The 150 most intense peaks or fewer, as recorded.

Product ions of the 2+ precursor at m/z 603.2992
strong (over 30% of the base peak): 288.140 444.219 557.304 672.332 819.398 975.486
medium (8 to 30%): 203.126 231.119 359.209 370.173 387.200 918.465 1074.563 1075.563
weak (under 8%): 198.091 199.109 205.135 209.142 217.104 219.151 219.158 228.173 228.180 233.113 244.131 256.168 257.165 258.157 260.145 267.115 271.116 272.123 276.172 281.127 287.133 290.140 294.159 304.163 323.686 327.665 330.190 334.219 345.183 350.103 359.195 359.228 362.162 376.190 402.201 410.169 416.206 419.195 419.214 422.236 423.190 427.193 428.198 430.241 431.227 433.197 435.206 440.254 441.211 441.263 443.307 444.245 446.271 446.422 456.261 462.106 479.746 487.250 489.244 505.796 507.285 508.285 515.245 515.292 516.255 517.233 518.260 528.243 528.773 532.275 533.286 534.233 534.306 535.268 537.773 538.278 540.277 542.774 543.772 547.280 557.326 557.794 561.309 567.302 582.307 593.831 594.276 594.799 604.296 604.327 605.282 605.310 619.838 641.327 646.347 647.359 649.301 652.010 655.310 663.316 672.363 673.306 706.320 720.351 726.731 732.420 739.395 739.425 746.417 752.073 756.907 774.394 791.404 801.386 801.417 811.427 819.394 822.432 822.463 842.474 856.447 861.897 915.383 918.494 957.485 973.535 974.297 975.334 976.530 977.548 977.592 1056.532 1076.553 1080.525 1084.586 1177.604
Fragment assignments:
ion	m/z
y2 +DR	290.140
y4 +GP	444.219
y5 +I	557.304
y6 +D	672.332
y8 +VF	918.465
y9 +G	975.486
y10 +V	1074.563
y10(2+)	537.773
b2 +MV	231.119
b3 +G	288.140
b4 +V	387.200
b6 +FD	649.301
b8 +IG	819.398
y3-NH3	370.173
y4-NH3	427.193
y5-NH3	540.277
y6-NH3	655.310
y6-H2O(2+)	327.665
y9-H2O	957.485
y10-H2O	1056.532
y10-H2O(2+)	528.773
b5-H2O	516.255
b8-H2O	801.386
a3	260.145
a4	359.209
precursor-NH3(2+)	594.799
GVF internal	304.163
GVFD internal	419.195
y10 13C	1075.563
Leading candidate: MVGVFDIGPDR
ID confidence: secure
Theoretical neutral mass: 1204.5910 Da
Precursor mass error: -6.0 ppm
Explained intensity: 73%
Backbone bonds with an ion: 9 of 10
Measured neutral mass: 1204.584 Da
Residues the ladder does not order: D10-R11

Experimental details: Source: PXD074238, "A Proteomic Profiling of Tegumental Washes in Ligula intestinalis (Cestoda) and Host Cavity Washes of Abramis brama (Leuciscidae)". Sample conditions: extract: PBS wash with protease inhibitors. Peptides were produced with trypsin as the protease. MS used: timsTOF Pro.